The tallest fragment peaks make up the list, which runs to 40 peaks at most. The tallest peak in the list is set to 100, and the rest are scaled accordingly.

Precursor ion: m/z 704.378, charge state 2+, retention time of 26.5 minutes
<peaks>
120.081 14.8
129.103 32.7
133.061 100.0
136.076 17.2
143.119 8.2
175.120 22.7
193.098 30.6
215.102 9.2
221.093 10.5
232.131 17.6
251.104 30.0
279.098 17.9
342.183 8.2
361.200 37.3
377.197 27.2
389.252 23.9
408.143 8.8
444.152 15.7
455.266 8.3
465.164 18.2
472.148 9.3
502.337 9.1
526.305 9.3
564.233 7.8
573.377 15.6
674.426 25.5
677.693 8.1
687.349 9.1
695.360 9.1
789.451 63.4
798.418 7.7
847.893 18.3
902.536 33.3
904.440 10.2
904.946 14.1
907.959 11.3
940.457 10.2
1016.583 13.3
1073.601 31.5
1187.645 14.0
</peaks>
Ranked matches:
1. GYNGNLDTAITIR [90%]
Chemical formula: C60H98N18O21
Calculated mass: 1406.7154 Da
Explained intensity: 40%
Bond coverage: 10 of 12
Peptide ends: one end was not made by the enzyme
Residues whose order the peaks leave open: G1-Y2, T11-I12
Interpreted peaks:
- 175.120: y1
- 389.252: y3
- 502.337: y4
- 573.377: y5
- 674.426: y6
- 789.451: y7
- 902.536: y8
- 1016.583: y9
- 1073.601: y10
- 1187.645: y11
- 221.093: b2
- 193.098: a2
- 695.360: p-H2O++
- 136.076: imm Y

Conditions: Organism of origin: Desulfofundulus sp. TPOSR. Recorded for this sample: strain: TPOSR (DSM 110707); genome: GCF_011393055.1; material: cells; treatment: methanol (20 mM) as electron donor; time: mid-exponential phase. Cleavage enzyme: trypsin. Instrument used: Orbitrap Exploris 480. Fragmentation used: HCD.